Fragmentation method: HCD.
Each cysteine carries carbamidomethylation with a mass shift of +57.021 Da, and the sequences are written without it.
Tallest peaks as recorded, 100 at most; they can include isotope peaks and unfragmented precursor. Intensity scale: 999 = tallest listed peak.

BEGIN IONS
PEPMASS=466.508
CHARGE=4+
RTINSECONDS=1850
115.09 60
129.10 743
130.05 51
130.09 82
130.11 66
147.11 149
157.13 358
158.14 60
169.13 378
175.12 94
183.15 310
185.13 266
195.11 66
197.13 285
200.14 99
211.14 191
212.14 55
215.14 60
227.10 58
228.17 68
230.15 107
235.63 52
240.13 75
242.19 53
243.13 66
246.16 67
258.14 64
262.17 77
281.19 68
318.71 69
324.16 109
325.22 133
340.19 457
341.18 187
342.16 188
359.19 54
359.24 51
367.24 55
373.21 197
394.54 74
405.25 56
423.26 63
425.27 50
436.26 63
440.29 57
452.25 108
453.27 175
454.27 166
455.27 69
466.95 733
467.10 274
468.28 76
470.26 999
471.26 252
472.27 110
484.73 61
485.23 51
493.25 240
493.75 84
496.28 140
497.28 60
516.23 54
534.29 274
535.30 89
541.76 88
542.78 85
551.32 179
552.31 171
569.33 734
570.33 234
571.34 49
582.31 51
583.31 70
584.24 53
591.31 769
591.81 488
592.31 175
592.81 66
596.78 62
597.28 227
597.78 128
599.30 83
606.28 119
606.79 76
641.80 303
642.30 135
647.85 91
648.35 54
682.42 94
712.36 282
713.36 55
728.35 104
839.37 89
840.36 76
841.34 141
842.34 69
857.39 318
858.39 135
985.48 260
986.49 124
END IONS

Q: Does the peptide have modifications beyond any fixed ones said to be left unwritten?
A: No, none.

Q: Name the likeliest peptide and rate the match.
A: TKPIELPVKEEEPPEK (prob. 99%)

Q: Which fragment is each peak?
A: 470.26 -> y(4), 591.31 -> y(10) 2+, 129.10 -> y(1)-H2O, 569.33 -> b(5), 591.81 -> y(10) 2+ isotope, 340.19 -> int. PIE, 169.13 -> int. PV-CO, 857.39 -> y(7), 183.15 -> int. PI-CO, 197.13 -> int. PV, 985.48 -> y(8), 471.26 -> y(4) isotope, 493.25 -> y(8) 2+, 570.33 -> b(5) isotope, 373.21 -> y(3), 211.14 -> int. PI, 551.32 -> b(5)-H2O, 592.31 -> y(10) 2+ 2nd isotope, 453.27 -> int. PIEL, 552.31 -> b(5)-NH3, 454.27 -> int. PVKE, 147.11 -> y(1), 858.39 -> y(7) isotope, 325.22 -> int. PVK, 986.49 -> y(8) isotope, 324.16 -> int. EPP, 452.25 -> y(4)-H2O, 230.15 -> b(2), 728.35 -> y(6), 682.42 -> b(6), 647.85 -> y(11) 2+, 839.37 -> y(7)-H2O, 542.78 -> y(9) 2+, 493.75 -> y(8) 2+ isotope, 599.30 -> y(5), 130.09 -> y(1)-NH3, 468.28 -> int. KPIE, 840.36 -> y(7)-NH3, 394.54 -> y(10) 3+, 455.27 -> int. PVKE isotope, 228.17 -> int. VK, 195.11 -> int. PP, 130.11 -> y(1)-H2O isotope, 592.81 -> y(10) 2+ 3rd isotope, 243.13 -> int. IE, 258.14 -> y(2)-H2O, 423.26 -> b(4)-NH3, 484.73 -> y(8)-NH3 2+, 215.14 -> int. IE-CO, 227.10 -> int. EP, 440.29 -> b(4), 212.14 -> b(2)-H2O, 648.35 -> y(11) 2+ isotope, 235.63 -> y(4) 2+, 571.34 -> b(5) 2nd isotope